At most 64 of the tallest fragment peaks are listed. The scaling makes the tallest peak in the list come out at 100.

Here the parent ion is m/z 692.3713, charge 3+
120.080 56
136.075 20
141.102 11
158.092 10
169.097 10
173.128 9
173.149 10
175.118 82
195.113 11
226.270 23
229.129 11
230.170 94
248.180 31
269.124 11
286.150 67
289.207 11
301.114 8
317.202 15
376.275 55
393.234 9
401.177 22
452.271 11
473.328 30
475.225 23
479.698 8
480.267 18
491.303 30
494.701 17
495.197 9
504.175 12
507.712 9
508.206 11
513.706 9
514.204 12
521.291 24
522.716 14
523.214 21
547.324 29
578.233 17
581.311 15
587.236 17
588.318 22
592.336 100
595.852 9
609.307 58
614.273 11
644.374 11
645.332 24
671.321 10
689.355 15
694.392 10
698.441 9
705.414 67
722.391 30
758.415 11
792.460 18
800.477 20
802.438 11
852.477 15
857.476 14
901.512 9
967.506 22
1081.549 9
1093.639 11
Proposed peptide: [+229.1629]-YQAIFDNTTSLTDK[+229.1629] [confident, 99%]
Mods: a TMT 6/10/11-plex tag on the N-terminus and a TMT 6/10/11-plex tag on K14 | Monoisotopic mass: 2074.0988 Da | Error: -3.3 ppm | Intensity explained: 36% | Bond coverage: 10 of 13 | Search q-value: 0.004 | Protein: Receptor-interacting serine/threonine-protein kinase 1 (RIPK1, Q13546) | Species: Homo sapiens | Precursor neutral mass: 2074.092 Da | Order taken from the database: S10-T12
Annotation:
376.275	y1
491.303	y2
792.460	y5
393.234	b1
521.291	b2
592.336	b3
705.414	b4
852.477	b5
967.506	b6
1081.549	b7
120.080	immonium F
136.075	immonium Y
230.170	tag ion

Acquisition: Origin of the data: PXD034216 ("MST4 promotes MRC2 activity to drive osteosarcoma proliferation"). Source species: Homo sapiens. Digested with trypsin. These are HCD spectra acquired on Orbitrap Fusion.